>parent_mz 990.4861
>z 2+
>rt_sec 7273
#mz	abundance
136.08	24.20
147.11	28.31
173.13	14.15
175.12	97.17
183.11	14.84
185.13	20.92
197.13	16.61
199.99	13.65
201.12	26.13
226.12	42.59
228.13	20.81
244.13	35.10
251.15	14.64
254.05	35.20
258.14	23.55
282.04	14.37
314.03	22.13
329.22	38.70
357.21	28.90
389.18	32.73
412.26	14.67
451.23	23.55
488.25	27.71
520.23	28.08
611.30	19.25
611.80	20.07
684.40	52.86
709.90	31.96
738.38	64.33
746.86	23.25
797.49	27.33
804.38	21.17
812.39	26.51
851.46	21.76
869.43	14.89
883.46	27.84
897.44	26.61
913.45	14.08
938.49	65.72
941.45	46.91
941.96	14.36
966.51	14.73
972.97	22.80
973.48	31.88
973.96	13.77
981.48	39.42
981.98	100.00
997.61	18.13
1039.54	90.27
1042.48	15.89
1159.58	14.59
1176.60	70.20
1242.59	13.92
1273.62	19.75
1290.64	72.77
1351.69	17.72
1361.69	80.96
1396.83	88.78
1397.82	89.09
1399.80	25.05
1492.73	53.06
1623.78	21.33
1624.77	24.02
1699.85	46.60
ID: VSGLMMANHTSISSLFER
Assignment confidence: confident
Could also be: none close
Mods: none
Precursor error: -1.4 ppm
Explained intensity: 61%
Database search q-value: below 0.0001
Observed mass: 1978.958 Da
Residues the ladder does not order: V1-S2, S13-L15, F16-E17
Fragment ions:
173.13 → internal-SI-CO
175.12 → y1
183.11 → internal-SI-H2O
201.12 → internal-SI
226.12 → b3-H2O
244.13 → b3
258.14 → internal-SGL
329.22 → a4
357.21 → b4
389.18 → internal-SGLM
451.23 → y3
488.25 → b5
738.38 → y6
746.86 → y13(2+)
804.38 → b8
812.39 → y14(2+)
851.46 → y7
897.44 → y16(2+)
938.49 → y8
941.45 → b9
981.48 → p-H2O(2+)
981.98 → p-NH3(2+)
1039.54 → y9
1042.48 → b10
1159.58 → y10-NH3
1176.60 → y10
1242.59 → b12
1273.62 → y11-NH3
1290.64 → y11
1361.69 → y12
1492.73 → y13
1623.78 → y14
1624.77 → y14 iso1

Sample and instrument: Organisms in this study: Homo sapiens and Mus musculus. Digested with trypsin. Spectra from Q Exactive.